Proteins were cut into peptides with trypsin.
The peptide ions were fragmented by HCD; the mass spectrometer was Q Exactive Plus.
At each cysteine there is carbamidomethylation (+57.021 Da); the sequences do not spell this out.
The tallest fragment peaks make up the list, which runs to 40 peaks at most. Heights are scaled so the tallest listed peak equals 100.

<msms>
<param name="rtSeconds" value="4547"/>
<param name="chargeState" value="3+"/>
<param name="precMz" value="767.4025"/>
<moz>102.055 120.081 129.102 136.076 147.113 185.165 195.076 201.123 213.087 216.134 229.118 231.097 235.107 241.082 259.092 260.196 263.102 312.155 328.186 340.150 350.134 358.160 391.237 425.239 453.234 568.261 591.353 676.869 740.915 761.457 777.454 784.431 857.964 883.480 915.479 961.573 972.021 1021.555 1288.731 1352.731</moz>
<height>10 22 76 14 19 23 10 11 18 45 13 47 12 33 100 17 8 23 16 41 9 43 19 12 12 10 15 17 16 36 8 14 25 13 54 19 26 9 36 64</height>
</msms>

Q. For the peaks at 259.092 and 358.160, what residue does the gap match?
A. Observed difference: 99.068. Matching residue: valine (V). Residue mass: 99.068.

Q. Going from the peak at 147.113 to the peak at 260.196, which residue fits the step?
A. The match is leucine or isoleucine (L/I): gap 113.083, residue mass 113.084.

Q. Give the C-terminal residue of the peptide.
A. K (lysine).

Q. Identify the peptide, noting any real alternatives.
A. EEVIDFSKPFM[+15.9949]SLGISIMIK (near certain)

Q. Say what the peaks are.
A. 102.06 a(1), 120.08 immonium F, 129.10 y(1)-18, 147.11 y(1), 201.12 internal SL, 216.13 internal SK, 229.12 internal EV, 231.10 a(2), 235.11 internal FS, 241.08 b(2)-18, 259.09 b(2), 260.20 y(2), 263.10 internal DF, 328.19 internal VID, 340.15 b(3)-18, 350.13 internal DFS, 358.16 b(3), 391.24 y(3), 453.23 b(4)-18, 568.26 b(5)-18, 591.35 y(5), 676.87 y(12)^2, 740.92 y(13)^2, 761.46 y(7), 784.43 y(14)^2, 857.96 y(15)^2, 883.48 y(16)-64^2, 915.48 y(16)^2, 961.57 y(9), 972.02 y(17)^2, 1021.56 y(18)^2, 1288.73 y(12)-64, 1352.73 y(12)

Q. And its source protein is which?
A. Glutamate receptor ionotropic AMPA 1 (GRIA1, Q9XS73), residues 1 to 20.

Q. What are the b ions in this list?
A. b2 and b3.